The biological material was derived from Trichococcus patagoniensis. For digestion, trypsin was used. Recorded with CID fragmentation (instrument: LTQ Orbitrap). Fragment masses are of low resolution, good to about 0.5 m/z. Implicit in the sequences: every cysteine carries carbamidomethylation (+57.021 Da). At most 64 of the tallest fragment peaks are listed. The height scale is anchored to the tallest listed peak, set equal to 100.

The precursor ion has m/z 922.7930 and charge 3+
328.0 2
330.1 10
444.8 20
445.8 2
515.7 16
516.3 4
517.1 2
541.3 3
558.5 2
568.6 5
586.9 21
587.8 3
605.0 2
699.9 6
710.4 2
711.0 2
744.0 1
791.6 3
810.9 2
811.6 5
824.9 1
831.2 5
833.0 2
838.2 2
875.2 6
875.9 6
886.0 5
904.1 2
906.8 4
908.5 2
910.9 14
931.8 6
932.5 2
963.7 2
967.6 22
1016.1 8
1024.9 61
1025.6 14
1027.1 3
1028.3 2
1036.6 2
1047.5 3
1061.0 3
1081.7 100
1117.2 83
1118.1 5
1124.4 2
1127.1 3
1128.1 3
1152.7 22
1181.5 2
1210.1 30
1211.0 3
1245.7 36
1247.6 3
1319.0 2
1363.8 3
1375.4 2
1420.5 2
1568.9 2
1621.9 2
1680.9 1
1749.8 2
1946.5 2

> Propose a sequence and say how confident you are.
#1 EM[+15.9949]ADAALDALEEAGLTITDFNKGNIK (confidence 0.99)

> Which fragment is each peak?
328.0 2 ?
330.1 10 b3-H2O
444.8 20 ?
445.8 2 ?
515.7 16 ?
516.3 4 b5-H2O
517.1 2 ?
541.3 3 ?
558.5 2 ?
568.6 5 ?
586.9 21 ?
587.8 3 ?
605.0 2 ?
699.9 6 ?
710.4 2 ?
711.0 2 y13^2+
744.0 1 ?
791.6 3 ?
810.9 2 ?
811.6 5 ?
824.9 1 ?
831.2 5 ?
833.0 2 ?
838.2 2 ?
875.2 6 ?
875.9 6 ?
886.0 5 ?
904.1 2 ?
906.8 4 ?
908.5 2 ?
910.9 14 ?
931.8 6 ?
932.5 2 ?
963.7 2 ?
967.6 22 y18^2+
1016.1 8 y19-H2O^2+
1024.9 61 y19^2+
1025.6 14 ?
1027.1 3 ?
1028.3 2 ?
1036.6 2 y9
1047.5 3 b20^2+
1061.0 3 ?
1081.7 100 y20^2+
1117.2 83 y21^2+
1118.1 5 ?
1124.4 2 ?
1127.1 3 ?
1128.1 3 ?
1152.7 22 y22^2+
1181.5 2 ?
1210.1 30 y23^2+
1211.0 3 ?
1245.7 36 y24^2+
1247.6 3 a12
1319.0 2 ?
1363.8 3 y12
1375.4 2 ?
1420.5 2 ?
1568.9 2 ?
1621.9 2 ?
1680.9 1 ?
1749.8 2 ?
1946.5 2 ?

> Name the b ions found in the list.
b20.

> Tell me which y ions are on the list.
y9, y12, y13, y18, y19, y20, y21, y22, y23 and y24.